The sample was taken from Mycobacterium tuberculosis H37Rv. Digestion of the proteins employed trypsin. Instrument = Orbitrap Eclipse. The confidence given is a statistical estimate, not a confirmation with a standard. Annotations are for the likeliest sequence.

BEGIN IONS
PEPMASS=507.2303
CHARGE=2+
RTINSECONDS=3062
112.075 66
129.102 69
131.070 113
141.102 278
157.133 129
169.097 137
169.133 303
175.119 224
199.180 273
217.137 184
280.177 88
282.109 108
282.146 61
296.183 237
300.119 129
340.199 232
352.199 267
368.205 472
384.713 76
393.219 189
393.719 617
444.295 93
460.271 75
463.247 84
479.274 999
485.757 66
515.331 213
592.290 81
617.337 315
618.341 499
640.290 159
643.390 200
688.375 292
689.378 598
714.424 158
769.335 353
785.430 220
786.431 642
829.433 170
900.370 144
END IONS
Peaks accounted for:
175.12 y1 +R
640.29 y5
769.34 y6 +E
900.37 y7 +M
217.14 a2
First choice: LMENMGYR, 90%
Precursor mass error: -1.0 ppm
Explained intensity: 11%
Bonds covered: 4 of 7
Protein match: ESX-5 secretion system protein EccC5 (eccC5, P9WNA5)
Observed mass: 1012.446 Da
Order taken from the database: N4-Y7